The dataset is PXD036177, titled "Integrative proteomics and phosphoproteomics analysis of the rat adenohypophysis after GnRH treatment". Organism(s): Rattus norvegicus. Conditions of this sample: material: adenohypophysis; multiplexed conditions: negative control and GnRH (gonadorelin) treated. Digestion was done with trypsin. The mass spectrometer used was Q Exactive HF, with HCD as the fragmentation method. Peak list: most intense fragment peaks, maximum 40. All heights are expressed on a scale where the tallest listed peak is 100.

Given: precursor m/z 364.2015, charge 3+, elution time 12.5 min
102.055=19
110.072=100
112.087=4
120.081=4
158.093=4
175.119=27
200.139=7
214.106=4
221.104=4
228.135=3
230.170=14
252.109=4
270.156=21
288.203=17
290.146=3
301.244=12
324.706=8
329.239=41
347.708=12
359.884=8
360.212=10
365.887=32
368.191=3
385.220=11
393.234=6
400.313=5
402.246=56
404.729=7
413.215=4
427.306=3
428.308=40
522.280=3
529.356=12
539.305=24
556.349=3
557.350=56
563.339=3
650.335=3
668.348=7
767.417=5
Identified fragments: {"y1": 175.119, "y2": 290.146, "y3++": 214.106, "b1": 393.234, "b3": 563.339, "y1-NH3": 158.093, "imm H": 110.072, "imm R-NH3": 112.087, "intact tag": 230.170}
Possible sequences: {"(tmt)-YLGTHDR": "confident, 99%"}
Error: +5.2 ppm
Matched intensity: 27%
Bond coverage: 5 of 6
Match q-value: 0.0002
Stretches of unproven order: L2-G3